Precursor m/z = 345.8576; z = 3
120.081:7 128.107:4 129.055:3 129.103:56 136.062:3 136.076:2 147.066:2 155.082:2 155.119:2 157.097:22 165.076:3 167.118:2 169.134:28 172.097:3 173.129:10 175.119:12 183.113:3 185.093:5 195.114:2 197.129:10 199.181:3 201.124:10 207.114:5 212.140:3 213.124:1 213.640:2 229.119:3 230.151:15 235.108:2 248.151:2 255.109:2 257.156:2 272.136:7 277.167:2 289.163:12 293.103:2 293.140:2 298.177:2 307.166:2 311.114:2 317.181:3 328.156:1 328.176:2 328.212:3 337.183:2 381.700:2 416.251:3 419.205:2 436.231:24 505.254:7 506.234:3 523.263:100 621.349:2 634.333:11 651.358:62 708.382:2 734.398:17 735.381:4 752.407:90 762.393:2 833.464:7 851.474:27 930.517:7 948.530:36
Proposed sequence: SPVTKSFNR, 99%
Modified residues: none | Explained intensity: 82% | Bonds covered: 8 of 8 | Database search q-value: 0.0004 | Measured neutral mass: 1034.551 Da
Ion assignments: 120.081 immonium F, 157.097 a2, 169.134 int(PV-CO), 173.129 int(VT-CO), 175.119 y1, 183.113 int(VT-H2O), 185.093 b2, 197.129 int(PV), 201.124 int(VT), 207.114 int(SF-CO), 212.140 int(TK-H2O), 230.151 int(TK), 235.108 int(SF), 248.151 b5-H2O(2+), 257.156 b5(2+), 272.136 y2-NH3, 289.163 y2, 298.177 int(PVT), 317.181 y5-H2O(2+), 416.251 int(VTKS), 419.205 y3-NH3, 436.231 y3, 505.254 y4-H2O, 506.234 y4-NH3, 523.263 y4, 634.333 y5-NH3, 651.358 y5, 734.398 y6-H2O, 735.381 y6-NH3, 752.407 y6, 833.464 y7-H2O, 851.474 y7, 930.517 y8-H2O, 948.530 y8

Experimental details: Source species: Homo sapiens. Conditions of this sample: material: lung tumor tissue; clinical group: non-small cell lung carcinoma; extract: MHC class I immunoprecipitation (W6/32), eluted peptides. These peptides were analyzed without prior protease digestion. For these measurements the instrument was orbitrap.